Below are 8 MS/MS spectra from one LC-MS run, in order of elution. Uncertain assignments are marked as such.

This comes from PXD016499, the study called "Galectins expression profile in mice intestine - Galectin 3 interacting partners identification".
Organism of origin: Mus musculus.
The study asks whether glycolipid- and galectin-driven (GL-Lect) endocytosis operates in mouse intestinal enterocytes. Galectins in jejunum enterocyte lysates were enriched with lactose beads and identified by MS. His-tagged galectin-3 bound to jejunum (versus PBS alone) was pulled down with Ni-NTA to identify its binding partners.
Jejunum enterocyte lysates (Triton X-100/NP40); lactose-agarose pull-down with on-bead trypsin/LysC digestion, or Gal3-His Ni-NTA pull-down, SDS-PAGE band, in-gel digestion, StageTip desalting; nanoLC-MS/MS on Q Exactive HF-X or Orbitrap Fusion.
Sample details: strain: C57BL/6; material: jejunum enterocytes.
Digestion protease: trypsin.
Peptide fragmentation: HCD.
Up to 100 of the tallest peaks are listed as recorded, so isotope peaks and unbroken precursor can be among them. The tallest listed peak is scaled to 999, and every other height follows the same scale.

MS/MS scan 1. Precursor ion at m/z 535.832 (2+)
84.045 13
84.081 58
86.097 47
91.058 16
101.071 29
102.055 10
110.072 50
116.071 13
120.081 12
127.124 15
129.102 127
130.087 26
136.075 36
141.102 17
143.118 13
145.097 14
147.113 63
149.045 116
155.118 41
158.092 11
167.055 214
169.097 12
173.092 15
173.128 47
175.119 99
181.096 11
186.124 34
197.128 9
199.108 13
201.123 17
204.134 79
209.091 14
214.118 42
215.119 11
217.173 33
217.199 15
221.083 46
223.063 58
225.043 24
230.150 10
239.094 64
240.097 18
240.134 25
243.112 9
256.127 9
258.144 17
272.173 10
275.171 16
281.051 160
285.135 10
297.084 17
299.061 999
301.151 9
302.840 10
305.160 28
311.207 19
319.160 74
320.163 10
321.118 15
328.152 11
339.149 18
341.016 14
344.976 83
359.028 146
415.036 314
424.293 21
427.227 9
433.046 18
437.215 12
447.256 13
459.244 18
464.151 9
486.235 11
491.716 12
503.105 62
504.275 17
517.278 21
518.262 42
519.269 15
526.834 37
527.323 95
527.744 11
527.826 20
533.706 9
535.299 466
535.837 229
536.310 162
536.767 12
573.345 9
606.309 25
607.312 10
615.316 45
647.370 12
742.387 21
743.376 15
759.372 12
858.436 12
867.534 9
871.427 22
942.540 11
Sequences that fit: no peptide assigned

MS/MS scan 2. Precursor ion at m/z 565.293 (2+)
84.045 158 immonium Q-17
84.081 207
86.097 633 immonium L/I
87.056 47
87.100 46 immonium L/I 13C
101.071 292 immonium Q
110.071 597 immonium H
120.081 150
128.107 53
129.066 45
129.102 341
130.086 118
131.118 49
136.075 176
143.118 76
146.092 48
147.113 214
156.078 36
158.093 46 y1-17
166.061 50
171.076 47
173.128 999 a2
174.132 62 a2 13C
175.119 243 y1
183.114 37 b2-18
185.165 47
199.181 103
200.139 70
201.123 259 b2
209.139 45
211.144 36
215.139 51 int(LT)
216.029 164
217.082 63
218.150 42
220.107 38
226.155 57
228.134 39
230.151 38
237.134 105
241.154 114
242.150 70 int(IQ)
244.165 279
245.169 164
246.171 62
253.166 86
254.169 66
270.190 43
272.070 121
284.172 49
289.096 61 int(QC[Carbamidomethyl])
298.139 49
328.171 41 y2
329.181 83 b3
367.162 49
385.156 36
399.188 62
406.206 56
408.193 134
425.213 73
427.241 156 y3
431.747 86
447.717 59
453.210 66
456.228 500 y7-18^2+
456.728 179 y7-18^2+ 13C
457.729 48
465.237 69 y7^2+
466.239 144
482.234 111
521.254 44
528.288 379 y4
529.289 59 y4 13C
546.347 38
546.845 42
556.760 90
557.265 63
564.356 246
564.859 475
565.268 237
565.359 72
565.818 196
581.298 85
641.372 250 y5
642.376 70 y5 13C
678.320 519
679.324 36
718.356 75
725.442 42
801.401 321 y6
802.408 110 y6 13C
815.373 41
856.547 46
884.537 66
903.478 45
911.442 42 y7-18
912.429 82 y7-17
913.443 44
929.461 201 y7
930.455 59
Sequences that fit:
- SIQC[Carbamidomethyl]LTVH[Oxidation]R	0.90
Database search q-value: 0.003
Protein's organism: Mus musculus

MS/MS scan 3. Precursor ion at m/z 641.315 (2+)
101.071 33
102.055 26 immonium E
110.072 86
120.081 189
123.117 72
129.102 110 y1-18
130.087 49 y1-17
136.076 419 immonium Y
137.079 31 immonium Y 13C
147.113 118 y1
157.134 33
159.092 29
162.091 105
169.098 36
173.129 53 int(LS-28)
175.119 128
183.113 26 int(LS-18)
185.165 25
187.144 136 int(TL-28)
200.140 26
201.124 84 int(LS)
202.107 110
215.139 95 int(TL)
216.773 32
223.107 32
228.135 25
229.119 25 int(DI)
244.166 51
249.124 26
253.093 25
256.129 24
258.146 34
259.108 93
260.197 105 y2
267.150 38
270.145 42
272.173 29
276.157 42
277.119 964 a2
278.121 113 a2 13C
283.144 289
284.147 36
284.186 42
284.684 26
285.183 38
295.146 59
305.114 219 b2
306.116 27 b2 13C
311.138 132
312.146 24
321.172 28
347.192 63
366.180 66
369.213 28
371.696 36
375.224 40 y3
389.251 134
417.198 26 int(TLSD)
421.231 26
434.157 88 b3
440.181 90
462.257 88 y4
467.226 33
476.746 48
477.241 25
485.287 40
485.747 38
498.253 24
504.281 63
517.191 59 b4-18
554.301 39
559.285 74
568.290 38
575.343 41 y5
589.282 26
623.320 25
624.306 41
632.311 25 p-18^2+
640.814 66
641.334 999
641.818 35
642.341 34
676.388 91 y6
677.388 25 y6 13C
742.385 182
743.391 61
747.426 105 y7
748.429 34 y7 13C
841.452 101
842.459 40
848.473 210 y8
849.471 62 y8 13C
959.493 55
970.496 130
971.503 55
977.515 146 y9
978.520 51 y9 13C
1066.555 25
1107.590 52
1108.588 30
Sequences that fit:
- [Delta:H(2)C(2)]-DYETATLSDIK	0.80
- anything else	0.20

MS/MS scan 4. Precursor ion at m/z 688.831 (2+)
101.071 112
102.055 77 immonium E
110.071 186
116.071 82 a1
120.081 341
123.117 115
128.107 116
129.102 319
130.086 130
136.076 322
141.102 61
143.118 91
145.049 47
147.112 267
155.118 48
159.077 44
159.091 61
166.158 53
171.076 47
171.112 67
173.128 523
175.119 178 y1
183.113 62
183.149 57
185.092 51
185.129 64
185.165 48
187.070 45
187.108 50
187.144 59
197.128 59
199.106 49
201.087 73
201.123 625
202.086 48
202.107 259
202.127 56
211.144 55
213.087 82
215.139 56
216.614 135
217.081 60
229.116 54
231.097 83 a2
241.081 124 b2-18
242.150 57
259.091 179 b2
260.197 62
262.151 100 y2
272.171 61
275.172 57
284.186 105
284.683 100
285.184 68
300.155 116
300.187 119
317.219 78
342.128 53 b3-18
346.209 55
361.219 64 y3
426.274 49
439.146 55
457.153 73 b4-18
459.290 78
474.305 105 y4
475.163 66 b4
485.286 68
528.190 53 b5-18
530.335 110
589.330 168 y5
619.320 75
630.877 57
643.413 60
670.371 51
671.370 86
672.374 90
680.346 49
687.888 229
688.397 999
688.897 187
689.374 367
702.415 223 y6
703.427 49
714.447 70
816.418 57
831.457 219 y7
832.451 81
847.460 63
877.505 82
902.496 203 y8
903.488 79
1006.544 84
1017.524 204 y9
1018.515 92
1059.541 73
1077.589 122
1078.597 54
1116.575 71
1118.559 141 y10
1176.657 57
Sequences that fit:
- [Acetyl]-TDTDAELDLVSR	0.75
- anything else	0.25

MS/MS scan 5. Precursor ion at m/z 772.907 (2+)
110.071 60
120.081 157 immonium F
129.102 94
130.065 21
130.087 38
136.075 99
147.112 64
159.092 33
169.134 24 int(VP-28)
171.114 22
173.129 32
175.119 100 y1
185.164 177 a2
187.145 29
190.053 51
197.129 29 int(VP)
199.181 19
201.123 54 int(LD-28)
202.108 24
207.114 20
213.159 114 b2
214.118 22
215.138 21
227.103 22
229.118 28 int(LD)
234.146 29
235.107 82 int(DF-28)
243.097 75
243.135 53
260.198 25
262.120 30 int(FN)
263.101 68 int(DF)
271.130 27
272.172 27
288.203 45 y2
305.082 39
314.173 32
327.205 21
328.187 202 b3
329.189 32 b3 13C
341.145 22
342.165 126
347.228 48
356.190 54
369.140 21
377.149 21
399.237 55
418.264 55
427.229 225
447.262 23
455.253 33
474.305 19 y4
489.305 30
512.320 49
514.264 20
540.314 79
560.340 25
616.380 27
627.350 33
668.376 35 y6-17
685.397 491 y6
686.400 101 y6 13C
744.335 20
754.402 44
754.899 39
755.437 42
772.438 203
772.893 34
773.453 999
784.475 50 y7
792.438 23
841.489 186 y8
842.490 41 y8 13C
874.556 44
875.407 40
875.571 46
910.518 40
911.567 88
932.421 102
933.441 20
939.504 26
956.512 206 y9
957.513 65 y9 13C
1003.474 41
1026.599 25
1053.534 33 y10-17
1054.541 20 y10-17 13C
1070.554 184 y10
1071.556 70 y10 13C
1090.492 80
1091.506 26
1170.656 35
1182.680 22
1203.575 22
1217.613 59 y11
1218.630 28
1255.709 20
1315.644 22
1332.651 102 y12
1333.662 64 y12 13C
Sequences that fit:
- VLDFNN[Deamidated]GVPNSVLR	0.99
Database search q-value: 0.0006
Protein's organism: Mus musculus

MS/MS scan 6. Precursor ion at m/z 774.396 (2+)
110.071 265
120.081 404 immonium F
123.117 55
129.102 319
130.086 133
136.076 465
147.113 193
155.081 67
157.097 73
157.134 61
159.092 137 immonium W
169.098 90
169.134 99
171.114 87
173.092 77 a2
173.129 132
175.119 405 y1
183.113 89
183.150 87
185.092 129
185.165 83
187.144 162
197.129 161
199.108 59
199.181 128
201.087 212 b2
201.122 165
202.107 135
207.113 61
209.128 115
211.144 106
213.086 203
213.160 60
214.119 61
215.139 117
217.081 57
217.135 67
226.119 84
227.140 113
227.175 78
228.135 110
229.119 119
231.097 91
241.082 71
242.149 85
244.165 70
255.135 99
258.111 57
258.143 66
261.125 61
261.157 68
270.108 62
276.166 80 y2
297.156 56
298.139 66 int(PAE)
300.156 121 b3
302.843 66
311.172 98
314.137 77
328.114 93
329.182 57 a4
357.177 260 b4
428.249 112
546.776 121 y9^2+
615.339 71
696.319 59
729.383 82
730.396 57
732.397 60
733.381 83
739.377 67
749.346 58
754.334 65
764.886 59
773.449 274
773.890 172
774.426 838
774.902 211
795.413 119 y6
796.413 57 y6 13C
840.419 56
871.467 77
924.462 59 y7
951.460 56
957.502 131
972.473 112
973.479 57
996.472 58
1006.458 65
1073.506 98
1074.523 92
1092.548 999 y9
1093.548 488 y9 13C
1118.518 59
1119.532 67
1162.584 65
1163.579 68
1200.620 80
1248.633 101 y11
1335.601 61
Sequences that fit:
- AEVGVPAEFGIW[Oxidation]TR	0.70
- anything else	0.30

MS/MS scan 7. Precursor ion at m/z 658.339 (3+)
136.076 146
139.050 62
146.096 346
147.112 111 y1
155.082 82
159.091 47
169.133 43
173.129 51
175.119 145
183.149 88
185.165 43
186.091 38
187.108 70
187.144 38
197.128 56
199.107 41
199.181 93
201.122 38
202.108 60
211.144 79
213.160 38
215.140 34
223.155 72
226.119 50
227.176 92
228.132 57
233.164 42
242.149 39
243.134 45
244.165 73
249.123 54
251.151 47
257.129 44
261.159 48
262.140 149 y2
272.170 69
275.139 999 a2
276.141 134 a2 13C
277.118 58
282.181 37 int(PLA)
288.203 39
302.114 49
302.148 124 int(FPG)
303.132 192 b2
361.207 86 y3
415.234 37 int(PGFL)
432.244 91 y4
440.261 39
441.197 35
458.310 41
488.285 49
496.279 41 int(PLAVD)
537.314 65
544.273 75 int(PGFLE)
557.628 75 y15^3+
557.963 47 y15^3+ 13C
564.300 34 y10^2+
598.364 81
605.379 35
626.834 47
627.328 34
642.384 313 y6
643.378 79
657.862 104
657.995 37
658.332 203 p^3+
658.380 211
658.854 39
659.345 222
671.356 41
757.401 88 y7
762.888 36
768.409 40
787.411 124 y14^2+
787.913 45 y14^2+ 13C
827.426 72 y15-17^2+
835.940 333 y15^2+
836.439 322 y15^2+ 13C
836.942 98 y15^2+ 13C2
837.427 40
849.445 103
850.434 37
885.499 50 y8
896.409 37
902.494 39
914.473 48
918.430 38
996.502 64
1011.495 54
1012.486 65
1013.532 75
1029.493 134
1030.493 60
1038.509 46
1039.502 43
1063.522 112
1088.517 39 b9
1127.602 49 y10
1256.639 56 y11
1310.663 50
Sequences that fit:
- [Delta:H(2)C(2)]-EFPGFLENQKDPLAVDK	0.85
- anything else	0.15
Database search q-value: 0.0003
Protein's organism: Mus musculus

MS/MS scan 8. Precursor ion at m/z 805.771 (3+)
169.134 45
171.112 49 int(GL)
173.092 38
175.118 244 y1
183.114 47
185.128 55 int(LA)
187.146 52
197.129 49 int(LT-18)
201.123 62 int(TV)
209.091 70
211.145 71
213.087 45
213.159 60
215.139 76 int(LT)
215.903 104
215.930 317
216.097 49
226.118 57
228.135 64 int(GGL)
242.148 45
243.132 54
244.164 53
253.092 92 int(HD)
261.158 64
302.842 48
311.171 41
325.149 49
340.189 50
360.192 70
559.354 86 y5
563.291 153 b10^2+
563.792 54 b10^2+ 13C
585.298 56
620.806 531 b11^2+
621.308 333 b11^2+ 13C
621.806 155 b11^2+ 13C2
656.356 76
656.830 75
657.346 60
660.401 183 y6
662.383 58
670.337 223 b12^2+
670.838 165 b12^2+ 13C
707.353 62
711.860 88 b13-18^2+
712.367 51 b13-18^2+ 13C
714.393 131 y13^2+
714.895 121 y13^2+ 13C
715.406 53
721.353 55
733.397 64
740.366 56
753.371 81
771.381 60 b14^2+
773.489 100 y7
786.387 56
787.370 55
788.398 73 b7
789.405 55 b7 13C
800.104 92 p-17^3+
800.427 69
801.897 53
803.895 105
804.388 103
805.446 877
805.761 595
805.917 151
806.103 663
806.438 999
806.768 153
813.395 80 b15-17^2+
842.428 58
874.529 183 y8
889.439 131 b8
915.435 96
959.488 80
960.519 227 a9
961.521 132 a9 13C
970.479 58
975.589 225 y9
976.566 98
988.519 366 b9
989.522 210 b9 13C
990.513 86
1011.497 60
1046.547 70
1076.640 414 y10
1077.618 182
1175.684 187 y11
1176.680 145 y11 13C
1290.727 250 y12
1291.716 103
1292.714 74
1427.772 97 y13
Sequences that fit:
- [Acetyl]-RYQAGGLTVHDVTTTLTSLLAR	0.45
- anything else	0.55